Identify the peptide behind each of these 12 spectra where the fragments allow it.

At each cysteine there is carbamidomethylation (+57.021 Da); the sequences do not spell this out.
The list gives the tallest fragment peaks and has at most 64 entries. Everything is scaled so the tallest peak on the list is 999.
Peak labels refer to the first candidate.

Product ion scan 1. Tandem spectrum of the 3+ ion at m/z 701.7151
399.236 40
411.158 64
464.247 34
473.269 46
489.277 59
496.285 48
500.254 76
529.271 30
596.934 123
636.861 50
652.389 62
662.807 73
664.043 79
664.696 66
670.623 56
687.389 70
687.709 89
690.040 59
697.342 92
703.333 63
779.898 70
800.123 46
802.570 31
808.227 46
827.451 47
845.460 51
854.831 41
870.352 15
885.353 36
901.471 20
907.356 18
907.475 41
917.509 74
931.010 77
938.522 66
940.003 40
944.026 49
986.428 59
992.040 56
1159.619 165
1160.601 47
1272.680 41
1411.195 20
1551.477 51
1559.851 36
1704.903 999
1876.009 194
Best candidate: no reliable match

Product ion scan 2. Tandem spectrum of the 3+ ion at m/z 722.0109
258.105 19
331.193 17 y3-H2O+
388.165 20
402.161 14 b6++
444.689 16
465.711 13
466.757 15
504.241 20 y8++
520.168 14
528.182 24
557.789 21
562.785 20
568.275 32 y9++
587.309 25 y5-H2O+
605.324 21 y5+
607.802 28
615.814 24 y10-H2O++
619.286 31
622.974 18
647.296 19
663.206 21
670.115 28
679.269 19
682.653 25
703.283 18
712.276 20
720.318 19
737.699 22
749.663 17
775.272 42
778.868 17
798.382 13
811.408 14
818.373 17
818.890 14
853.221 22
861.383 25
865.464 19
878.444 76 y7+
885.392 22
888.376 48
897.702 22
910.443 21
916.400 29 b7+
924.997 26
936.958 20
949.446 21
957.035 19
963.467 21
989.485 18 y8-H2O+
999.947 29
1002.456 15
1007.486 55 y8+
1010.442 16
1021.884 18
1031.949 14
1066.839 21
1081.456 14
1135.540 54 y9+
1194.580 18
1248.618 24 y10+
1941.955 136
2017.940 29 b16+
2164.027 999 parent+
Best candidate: M(+15.99)RD(-18.01)CELLLQECIQQTTK
Estimated probability: 20%
Alternative assignments: M(+15.99)RDCE(-18.01)LLLQECIQQTTK (confidence 20%)

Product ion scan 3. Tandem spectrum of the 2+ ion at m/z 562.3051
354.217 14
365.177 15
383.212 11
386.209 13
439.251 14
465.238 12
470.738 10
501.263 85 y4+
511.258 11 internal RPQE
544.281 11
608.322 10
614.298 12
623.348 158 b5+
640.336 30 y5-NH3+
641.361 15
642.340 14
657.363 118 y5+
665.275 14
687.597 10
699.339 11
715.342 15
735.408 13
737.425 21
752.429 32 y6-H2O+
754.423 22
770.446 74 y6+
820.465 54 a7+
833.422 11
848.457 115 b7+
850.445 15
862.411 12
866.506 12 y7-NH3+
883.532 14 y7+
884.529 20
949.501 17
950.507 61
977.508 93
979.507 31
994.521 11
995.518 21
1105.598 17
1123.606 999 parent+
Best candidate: EE(-18.01)LLRPQEK
Estimated probability: 45%
Alternative assignments: E(-18.01)ELLRPQEK (confidence 45%)

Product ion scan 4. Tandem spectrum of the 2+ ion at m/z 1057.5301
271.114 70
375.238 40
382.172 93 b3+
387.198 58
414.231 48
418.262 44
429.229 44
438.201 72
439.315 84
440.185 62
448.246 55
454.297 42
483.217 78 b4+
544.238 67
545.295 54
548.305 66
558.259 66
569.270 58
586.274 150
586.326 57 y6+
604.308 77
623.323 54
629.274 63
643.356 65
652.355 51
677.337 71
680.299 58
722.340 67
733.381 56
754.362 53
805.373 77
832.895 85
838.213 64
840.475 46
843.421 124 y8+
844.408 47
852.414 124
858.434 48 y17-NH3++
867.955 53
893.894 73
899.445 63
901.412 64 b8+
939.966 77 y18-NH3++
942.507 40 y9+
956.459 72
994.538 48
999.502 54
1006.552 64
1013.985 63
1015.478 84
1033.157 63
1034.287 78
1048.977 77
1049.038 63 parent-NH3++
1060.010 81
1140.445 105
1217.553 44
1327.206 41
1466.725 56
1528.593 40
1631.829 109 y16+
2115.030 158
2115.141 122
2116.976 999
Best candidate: AFYTPTGYGTLVQEGGSPIR
Estimated probability: 80%

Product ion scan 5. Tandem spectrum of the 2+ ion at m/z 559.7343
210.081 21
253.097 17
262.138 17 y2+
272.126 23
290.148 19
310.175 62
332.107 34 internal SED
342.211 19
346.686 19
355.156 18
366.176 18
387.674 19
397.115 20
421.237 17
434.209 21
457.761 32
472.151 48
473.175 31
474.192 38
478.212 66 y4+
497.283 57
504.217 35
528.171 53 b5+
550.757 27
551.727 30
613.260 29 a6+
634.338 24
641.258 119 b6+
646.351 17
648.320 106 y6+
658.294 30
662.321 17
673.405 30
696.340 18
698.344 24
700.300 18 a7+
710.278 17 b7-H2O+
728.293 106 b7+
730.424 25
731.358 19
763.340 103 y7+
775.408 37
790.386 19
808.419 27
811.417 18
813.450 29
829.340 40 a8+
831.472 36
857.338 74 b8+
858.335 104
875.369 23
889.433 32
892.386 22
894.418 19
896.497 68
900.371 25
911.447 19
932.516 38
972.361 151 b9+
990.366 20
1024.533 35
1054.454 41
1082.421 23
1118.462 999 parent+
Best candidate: M(+15.99)PE(-18.01)DGLSEDK
Estimated probability: 55%

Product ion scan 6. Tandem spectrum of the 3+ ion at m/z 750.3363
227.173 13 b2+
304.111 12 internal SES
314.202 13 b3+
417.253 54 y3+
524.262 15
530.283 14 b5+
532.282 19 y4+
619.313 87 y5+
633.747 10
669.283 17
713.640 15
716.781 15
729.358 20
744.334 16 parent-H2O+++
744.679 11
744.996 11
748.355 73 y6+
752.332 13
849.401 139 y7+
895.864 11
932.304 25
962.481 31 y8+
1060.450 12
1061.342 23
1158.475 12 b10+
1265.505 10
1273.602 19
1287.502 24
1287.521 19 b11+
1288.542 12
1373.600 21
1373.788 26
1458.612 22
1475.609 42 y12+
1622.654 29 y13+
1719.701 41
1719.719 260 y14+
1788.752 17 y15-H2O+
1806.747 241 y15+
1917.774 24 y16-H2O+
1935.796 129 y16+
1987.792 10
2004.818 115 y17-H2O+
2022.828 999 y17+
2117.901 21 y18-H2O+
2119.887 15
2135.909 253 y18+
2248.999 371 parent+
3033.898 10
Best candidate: LLSESPFSCDELTESDNKR and a sodium ion in place of a proton (+21.982 Da), position not fixed by the fragments
Estimated probability: 90%
Protein: A-kinase anchor protein 4 (Akap4, Q60662) | Protein's organism: Mus musculus

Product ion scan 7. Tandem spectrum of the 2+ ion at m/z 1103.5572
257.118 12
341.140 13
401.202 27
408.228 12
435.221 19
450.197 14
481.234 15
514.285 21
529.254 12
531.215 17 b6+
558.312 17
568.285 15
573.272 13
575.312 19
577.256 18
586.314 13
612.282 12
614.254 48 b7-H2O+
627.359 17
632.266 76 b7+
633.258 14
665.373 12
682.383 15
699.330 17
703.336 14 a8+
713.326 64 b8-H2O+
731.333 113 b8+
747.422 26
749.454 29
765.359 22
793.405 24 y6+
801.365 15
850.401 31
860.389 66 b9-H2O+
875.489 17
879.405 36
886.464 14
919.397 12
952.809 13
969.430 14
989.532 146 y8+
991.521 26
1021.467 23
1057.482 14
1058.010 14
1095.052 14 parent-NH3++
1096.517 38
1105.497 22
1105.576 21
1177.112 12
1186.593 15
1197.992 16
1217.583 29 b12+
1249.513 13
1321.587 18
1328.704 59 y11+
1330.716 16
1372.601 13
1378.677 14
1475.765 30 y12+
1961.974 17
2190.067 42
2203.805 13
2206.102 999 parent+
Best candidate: PGGDFGTVFPEIPVEFLQEK
Estimated probability: 90%
Chemical formula: C104H152N22O31 | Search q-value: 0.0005 | Protein: Huntingtin (Htt, P42859) | Protein's organism: Mus musculus

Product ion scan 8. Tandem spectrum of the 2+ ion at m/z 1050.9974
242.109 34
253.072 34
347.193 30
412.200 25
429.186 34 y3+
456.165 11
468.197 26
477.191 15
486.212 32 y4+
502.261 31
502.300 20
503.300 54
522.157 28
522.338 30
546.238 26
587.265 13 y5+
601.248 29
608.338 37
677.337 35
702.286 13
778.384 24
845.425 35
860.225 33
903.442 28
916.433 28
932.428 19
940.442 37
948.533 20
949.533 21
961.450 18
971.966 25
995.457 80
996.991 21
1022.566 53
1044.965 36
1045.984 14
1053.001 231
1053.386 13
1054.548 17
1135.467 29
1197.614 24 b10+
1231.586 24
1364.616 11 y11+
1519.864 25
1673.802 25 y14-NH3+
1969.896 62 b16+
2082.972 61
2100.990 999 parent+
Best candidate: LHCLGRPLSYWMTGCHL
Estimated probability: 85%
Chemical formula: C93H141N27O23S3 | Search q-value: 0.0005 | Protein: Lysozyme-like protein 6 (Lyzl6, Q9DA11) | Protein's organism: Mus musculus

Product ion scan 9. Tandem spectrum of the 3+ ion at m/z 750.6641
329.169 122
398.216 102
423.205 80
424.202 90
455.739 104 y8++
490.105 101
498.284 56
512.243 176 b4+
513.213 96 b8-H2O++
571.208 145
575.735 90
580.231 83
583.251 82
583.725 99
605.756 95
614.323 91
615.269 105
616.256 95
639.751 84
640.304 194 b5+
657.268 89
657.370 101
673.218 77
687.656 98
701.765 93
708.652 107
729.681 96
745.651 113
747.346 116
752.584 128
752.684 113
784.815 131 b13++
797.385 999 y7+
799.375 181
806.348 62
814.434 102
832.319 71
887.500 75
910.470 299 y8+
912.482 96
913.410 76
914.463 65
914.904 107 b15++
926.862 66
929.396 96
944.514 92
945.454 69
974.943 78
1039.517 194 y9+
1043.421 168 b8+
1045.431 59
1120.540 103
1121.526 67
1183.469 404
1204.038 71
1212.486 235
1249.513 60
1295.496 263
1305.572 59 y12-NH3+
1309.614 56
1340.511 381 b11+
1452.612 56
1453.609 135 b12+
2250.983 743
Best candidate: RPEEQCQDN(-17.03)AELDFISGMK
Estimated probability: 40%

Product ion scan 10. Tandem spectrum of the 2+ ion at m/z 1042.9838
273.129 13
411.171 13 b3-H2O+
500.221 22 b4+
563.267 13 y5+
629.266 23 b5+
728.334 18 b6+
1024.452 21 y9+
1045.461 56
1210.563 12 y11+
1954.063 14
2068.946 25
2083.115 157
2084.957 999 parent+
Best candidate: HYQAEVFSVNFAESEEAK
Estimated probability: 90%
Chemical formula: C93H133N23O32 | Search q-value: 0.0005

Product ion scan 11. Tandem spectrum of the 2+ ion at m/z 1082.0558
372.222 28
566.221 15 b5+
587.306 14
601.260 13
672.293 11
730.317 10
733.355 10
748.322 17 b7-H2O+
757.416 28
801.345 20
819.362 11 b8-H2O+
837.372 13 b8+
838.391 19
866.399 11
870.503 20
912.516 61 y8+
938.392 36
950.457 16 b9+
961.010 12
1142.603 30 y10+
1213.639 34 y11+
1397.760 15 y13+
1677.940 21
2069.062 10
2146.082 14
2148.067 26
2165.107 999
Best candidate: MDTFASLALATEPPTESLLR
Estimated probability: 90%
Chemical formula: C95H155N23O32S | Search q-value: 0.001 | Protein: Plasma membrane calcium-transporting ATPase 4 (Atp2b4, Q6Q477) | Protein's organism: Mus musculus

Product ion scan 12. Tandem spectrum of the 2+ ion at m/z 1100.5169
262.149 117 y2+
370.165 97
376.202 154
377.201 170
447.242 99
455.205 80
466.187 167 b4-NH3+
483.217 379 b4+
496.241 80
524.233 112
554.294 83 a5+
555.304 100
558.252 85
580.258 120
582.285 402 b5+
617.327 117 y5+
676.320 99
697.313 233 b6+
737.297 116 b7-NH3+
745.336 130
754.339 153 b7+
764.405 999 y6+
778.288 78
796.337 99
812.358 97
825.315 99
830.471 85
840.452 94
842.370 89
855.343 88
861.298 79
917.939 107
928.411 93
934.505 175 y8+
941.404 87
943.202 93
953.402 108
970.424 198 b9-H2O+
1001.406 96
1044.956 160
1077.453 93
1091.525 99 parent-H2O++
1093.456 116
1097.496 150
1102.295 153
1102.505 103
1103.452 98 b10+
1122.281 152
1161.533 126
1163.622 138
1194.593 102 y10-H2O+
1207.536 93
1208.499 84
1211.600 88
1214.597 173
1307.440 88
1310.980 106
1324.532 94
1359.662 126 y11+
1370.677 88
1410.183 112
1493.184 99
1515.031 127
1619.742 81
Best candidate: (+26.02)-VNENVDGSFDYGIFQINSR
Estimated probability: 90%
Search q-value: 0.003 | Protein: Lysozyme-like protein 6 (Lyzl6, Q9DA11) | Protein's organism: Mus musculus

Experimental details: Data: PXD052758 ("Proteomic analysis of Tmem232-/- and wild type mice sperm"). The origin of the sample is Mus musculus. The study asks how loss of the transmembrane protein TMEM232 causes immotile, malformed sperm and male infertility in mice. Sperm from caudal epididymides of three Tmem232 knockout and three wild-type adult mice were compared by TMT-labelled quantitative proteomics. Digestion: trypsin. These spectra were measured on timsTOF Pro. Peaks come from MaxQuant's processed lists, in which most multiply charged fragments are given as 1+.